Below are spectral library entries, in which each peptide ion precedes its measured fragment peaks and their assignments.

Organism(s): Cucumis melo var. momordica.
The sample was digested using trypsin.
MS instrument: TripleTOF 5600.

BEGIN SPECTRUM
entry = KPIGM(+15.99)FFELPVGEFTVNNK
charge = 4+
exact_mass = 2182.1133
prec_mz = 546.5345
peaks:
m/z = 102.055; abundance = 67; assignment = immonium E | m/z = 120.081; abundance = 999; assignment = immonium F | m/z = 129.102; abundance = 145; assignment = y1-H2O | m/z = 130.066; abundance = 67
m/z = 169.133; abundance = 447; assignment = internal-PV-CO | m/z = 197.127; abundance = 141; assignment = internal-PV | m/z = 261.156; abundance = 81; assignment = y2 | m/z = 277.114; abundance = 62
m/z = 362.861; abundance = 83 | m/z = 375.202; abundance = 129; assignment = y3 | m/z = 474.269; abundance = 92; assignment = y4 | m/z = 479.300; abundance = 64; assignment = b5-CH4SO
m/z = 543.294; abundance = 130; assignment = b5 | m/z = 552.786; abundance = 104; assignment = y10 2+ | m/z = 575.311; abundance = 101; assignment = y5 | m/z = 585.297; abundance = 65
m/z = 600.327; abundance = 65; assignment = y11-H2O 2+ | m/z = 626.367; abundance = 135; assignment = b6-CH4SO | m/z = 645.340; abundance = 84 | m/z = 646.371; abundance = 63
m/z = 662.372; abundance = 118; assignment = a6 | m/z = 687.366; abundance = 62 | m/z = 690.363; abundance = 405; assignment = b6 | m/z = 704.375; abundance = 168; assignment = y6-H2O
m/z = 710.338; abundance = 68 | m/z = 722.382; abundance = 87; assignment = y6 | m/z = 765.425; abundance = 86 | m/z = 774.406; abundance = 62
m/z = 809.405; abundance = 72 | m/z = 837.442; abundance = 101; assignment = b7 | m/z = 864.499; abundance = 74 | m/z = 890.436; abundance = 789; assignment = y8-H2O
m/z = 902.478; abundance = 336; assignment = b8-CH4SO | m/z = 908.444; abundance = 164; assignment = y8 | m/z = 966.482; abundance = 415; assignment = b8 | m/z = 989.505; abundance = 201; assignment = y9-H2O
m/z = 1015.565; abundance = 123; assignment = b9-CH4SO | m/z = 1079.564; abundance = 63; assignment = b9 | m/z = 1086.556; abundance = 92; assignment = y10-H2O | m/z = 1086.560; abundance = 431
END SPECTRUM
Match confidence: 0.99

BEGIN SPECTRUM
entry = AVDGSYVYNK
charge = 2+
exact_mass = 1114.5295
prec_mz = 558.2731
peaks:
m/z = 102.051; abundance = 63 | m/z = 110.072; abundance = 63 | m/z = 120.076; abundance = 94 | m/z = 130.054; abundance = 63
m/z = 143.117; abundance = 501; assignment = a2 | m/z = 144.088; abundance = 63 | m/z = 147.111; abundance = 63; assignment = y1 | m/z = 171.113; abundance = 63; assignment = b2
m/z = 194.117; abundance = 63 | m/z = 200.100; abundance = 63 | m/z = 203.067; abundance = 94 | m/z = 243.122; abundance = 63
m/z = 261.160; abundance = 125; assignment = y2 | m/z = 265.120; abundance = 63 | m/z = 272.188; abundance = 94 | m/z = 303.175; abundance = 63
m/z = 326.077; abundance = 63 | m/z = 363.190; abundance = 94 | m/z = 387.145; abundance = 94 | m/z = 424.212; abundance = 63; assignment = y3
m/z = 447.226; abundance = 63 | m/z = 502.217; abundance = 63 | m/z = 522.208; abundance = 109 | m/z = 523.274; abundance = 78; assignment = y4
m/z = 526.450; abundance = 63 | m/z = 530.243; abundance = 94 | m/z = 553.822; abundance = 63 | m/z = 606.244; abundance = 63
m/z = 626.314; abundance = 63 | m/z = 650.312; abundance = 63 | m/z = 655.800; abundance = 63 | m/z = 686.346; abundance = 188; assignment = y5
m/z = 699.320; abundance = 63 | m/z = 709.344; abundance = 71 | m/z = 724.275; abundance = 63 | m/z = 725.361; abundance = 157
m/z = 830.399; abundance = 108; assignment = y7 | m/z = 909.441; abundance = 94 | m/z = 927.432; abundance = 94; assignment = y8-H2O | m/z = 945.430; abundance = 999; assignment = y8
END SPECTRUM
Match confidence: 0.99

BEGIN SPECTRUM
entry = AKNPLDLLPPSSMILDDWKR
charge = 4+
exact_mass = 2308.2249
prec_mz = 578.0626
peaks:
m/z = 120.083; abundance = 68 | m/z = 129.101; abundance = 68 | m/z = 130.069; abundance = 154 | m/z = 175.118; abundance = 119; assignment = y1
m/z = 229.139; abundance = 67 | m/z = 302.122; abundance = 85 | m/z = 314.190; abundance = 67 | m/z = 326.165; abundance = 68
m/z = 375.180; abundance = 85 | m/z = 476.200; abundance = 67 | m/z = 488.227; abundance = 68 | m/z = 489.284; abundance = 103; assignment = y3
m/z = 516.250; abundance = 86; assignment = internal-PSSMI | m/z = 524.196; abundance = 67 | m/z = 544.281; abundance = 67 | m/z = 560.243; abundance = 118
m/z = 570.289; abundance = 85 | m/z = 604.326; abundance = 136; assignment = y4 | m/z = 613.299; abundance = 153; assignment = internal-PPSSMI | m/z = 621.343; abundance = 84; assignment = b6-H2O
m/z = 639.359; abundance = 155; assignment = b6 | m/z = 640.343; abundance = 161 | m/z = 709.390; abundance = 102 | m/z = 714.371; abundance = 85
m/z = 719.358; abundance = 167; assignment = y5 | m/z = 726.425; abundance = 67 | m/z = 735.413; abundance = 81; assignment = b7-NH3 | m/z = 752.434; abundance = 393; assignment = b7
m/z = 832.423; abundance = 251; assignment = y6 | m/z = 841.418; abundance = 86 | m/z = 847.484; abundance = 103 | m/z = 865.487; abundance = 68
m/z = 866.522; abundance = 153 | m/z = 945.511; abundance = 102; assignment = y7 | m/z = 1250.619; abundance = 168; assignment = y10 | m/z = 1347.656; abundance = 215
m/z = 1347.660; abundance = 120; assignment = y11 | m/z = 1444.720; abundance = 102 | m/z = 1444.729; abundance = 999; assignment = y12 | m/z = 1445.722; abundance = 289; assignment = y12 isotope
END SPECTRUM
Match confidence: 0.99

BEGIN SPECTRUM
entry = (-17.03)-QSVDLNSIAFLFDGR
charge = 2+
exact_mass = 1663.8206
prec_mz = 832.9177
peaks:
m/z = 120.083; abundance = 415; assignment = immonium F | m/z = 130.066; abundance = 308 | m/z = 136.075; abundance = 346 | m/z = 185.165; abundance = 269
m/z = 201.121; abundance = 231 | m/z = 216.100; abundance = 154 | m/z = 227.176; abundance = 154 | m/z = 232.138; abundance = 192; assignment = y2
m/z = 311.211; abundance = 154 | m/z = 347.169; abundance = 192; assignment = y3 | m/z = 387.222; abundance = 192 | m/z = 398.187; abundance = 154
m/z = 413.166; abundance = 423; assignment = b4 | m/z = 494.244; abundance = 273; assignment = y4 | m/z = 495.240; abundance = 502 | m/z = 498.263; abundance = 267
m/z = 513.272; abundance = 154; assignment = y9 2+ | m/z = 607.327; abundance = 372; assignment = y5 | m/z = 673.325; abundance = 192 | m/z = 705.293; abundance = 192
m/z = 709.328; abundance = 355; assignment = b7-H2O | m/z = 712.348; abundance = 192 | m/z = 714.359; abundance = 348 | m/z = 727.315; abundance = 258; assignment = b7
m/z = 754.392; abundance = 231; assignment = y6 | m/z = 755.393; abundance = 269 | m/z = 777.403; abundance = 192; assignment = y14 2+ | m/z = 782.409; abundance = 192
m/z = 825.431; abundance = 999; assignment = y7 | m/z = 886.413; abundance = 154 | m/z = 934.456; abundance = 231 | m/z = 938.511; abundance = 461; assignment = y8
m/z = 988.558; abundance = 154 | m/z = 1025.543; abundance = 226; assignment = y9 | m/z = 1122.557; abundance = 192; assignment = y10-NH3 | m/z = 1139.601; abundance = 192; assignment = y10
m/z = 1140.570; abundance = 255 | m/z = 1166.605; abundance = 231 | m/z = 1191.643; abundance = 231 | m/z = 1263.655; abundance = 154
END SPECTRUM
Match confidence: 0.99